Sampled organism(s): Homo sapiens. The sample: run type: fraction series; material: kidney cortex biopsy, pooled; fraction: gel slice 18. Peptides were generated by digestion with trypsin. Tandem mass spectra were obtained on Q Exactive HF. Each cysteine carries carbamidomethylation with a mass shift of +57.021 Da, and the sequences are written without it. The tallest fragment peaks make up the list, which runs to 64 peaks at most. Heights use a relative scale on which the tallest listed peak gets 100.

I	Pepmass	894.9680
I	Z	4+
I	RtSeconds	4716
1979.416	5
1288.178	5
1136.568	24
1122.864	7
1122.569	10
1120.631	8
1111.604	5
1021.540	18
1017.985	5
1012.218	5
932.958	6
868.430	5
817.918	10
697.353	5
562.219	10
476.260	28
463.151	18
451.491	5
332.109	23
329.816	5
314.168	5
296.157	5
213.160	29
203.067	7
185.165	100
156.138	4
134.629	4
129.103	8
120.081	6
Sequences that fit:
#1 LVSDEMVVELIEKNLETPLCKN[+0.9840]GFLLDGFPR (90%)
Modified residues: deamidation on N22
Chemical formula: C160H258N38O50S2
Precursor mass error: +4.8 ppm
Share of listed intensity explained: 74%
Bond coverage: 8 of 30
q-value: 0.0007
Organism: Homo sapiens
Observed mass: 3575.843 Da
Assignments:
- y4, 476.260
- y9, 1021.540
- y10, 1136.568
- y14^2, 817.918
- y15^2, 868.430
- y16^2, 932.958
- y22^2, 1288.178
- b2, 213.160
- a2, 185.165
- internal SD, 203.067
- internal SDE, 332.109
- internal SDEM, 463.151
- immonium F, 120.081